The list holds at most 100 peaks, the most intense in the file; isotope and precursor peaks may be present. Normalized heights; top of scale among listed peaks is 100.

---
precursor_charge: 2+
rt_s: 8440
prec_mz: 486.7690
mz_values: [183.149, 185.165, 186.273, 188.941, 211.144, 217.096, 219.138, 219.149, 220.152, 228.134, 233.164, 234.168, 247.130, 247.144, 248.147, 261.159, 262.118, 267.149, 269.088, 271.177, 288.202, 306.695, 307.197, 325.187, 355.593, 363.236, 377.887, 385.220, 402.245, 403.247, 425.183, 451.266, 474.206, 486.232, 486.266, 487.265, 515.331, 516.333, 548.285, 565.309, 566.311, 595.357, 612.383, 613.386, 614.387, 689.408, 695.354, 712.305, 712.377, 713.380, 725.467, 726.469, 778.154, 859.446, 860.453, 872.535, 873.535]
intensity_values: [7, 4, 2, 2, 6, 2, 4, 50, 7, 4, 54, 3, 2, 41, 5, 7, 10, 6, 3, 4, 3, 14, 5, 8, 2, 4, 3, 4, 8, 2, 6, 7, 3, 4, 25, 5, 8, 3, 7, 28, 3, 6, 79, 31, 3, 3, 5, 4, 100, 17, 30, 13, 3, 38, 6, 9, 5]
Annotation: 288.20 = y2, 451.27 = y3, 565.31 = y4, 712.38 = y5, 859.45 = y6, 261.16 = b2, 271.18 = y2-NH3, 548.29 = y4-NH3, 695.35 = y5-NH3, 233.16 = a2, 262.12 = int(FN), 425.18 = int(FNY), 234.17 = a2 iso1, 566.31 = y4 iso1, 713.38 = y5 iso1, 860.45 = y6 iso1
Candidate sequences: {"LFFNYLR": "very high"}
Theoretical neutral mass: 971.5229 Da; Error: +0.6 ppm; Share of listed intensity explained: 41%; Bond coverage: 5 of 6; Species: Chlorobaculum tepidum; Observed mass: 971.523 Da; Residues the ladder does not order: L6-R7
Probably co-isolated: VFLPLNIR (2+), giving 247.14 = b2, 402.25 = y3, 515.33 = y4, 612.38 = y5, 725.47 = y6, 872.54 = y7

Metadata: The sample was obtained from Chlorobaculum tepidum TLS. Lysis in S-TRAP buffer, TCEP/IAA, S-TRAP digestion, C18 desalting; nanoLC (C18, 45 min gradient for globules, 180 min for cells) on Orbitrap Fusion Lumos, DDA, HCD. Conditions of this sample: material: whole cell lysate; time: 40 hours post incubation. The enzyme used for digestion was trypsin. Precursors were fragmented using HCD.